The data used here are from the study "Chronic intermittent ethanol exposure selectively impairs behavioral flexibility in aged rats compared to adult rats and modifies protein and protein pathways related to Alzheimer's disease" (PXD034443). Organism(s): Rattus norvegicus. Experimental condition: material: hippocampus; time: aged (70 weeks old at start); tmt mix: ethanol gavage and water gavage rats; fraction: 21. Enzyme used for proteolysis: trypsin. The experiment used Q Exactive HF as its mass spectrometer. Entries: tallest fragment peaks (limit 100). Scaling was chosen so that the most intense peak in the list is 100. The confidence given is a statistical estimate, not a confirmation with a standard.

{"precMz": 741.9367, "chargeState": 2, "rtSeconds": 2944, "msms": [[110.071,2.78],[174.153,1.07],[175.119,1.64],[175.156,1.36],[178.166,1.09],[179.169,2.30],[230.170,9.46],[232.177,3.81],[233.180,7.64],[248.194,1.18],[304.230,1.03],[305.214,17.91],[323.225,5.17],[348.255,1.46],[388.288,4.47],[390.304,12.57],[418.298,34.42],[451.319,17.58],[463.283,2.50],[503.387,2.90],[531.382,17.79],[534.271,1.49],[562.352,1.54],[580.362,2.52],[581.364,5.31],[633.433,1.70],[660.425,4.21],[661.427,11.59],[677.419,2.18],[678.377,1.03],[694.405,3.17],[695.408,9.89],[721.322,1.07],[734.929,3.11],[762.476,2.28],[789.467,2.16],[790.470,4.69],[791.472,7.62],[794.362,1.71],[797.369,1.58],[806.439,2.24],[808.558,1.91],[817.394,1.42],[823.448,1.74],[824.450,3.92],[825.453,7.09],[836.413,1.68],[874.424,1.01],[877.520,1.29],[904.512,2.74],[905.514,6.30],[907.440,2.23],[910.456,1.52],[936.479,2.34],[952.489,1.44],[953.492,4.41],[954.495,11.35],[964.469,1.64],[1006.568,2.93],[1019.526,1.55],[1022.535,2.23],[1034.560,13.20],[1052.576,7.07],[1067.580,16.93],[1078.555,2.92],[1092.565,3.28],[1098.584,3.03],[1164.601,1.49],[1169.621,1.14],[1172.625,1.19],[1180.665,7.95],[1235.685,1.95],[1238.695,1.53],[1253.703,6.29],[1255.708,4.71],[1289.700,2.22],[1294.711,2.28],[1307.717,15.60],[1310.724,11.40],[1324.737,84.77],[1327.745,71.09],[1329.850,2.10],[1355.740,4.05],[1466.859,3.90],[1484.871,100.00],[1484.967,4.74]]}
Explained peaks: y1 at 451.32, y2 at 580.36, y3 at 694.41, y4 at 823.45, y5 at 952.49, b1 at 418.30, b2 at 531.38, b3 at 660.43, b4 at 789.47, y2-H2O at 562.35, a1 at 390.30, a2 at 503.39, tag ion at 305.21
Hits:
1. [+304.2071]-LIEENEK[+304.2071] (confident, 99%)
PTMs: a TMTpro tag on the N-terminus and a TMTpro tag on K7
Calculated monoisotopic mass: 1481.8587 Da
Mass error: +0.1 ppm
Bonds covered: 6 of 6
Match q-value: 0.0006
Neutral mass: 1481.859 Da